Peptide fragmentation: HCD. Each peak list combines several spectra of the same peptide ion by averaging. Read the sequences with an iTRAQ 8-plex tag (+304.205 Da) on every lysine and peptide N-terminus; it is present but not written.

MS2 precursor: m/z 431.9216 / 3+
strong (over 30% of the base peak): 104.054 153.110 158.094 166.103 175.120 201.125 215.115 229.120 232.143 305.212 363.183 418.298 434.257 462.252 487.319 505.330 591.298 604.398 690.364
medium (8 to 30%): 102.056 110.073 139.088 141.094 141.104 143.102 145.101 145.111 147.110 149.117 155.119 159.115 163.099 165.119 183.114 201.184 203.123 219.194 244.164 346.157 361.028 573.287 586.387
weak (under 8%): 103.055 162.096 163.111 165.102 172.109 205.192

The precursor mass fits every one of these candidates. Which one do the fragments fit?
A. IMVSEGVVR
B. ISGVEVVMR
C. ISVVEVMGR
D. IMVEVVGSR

C, i.e. ISVVEVMGR.

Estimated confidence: high, 99%
Matched peaks: b2-18 487.319, y5 591.298, y1 175.120, b2 505.330, y4 462.252, b1 418.298, int(VE) 229.120, y6 690.364, y3 363.183, int(VE-28) 201.125, y1-17 158.094, y2-17 215.115, intact tag 305.212, imm(M) 104.054, b3 604.398, y2 232.143, b3-18 586.387, y3-17 346.157, imm(E) 102.056, y5-18 573.287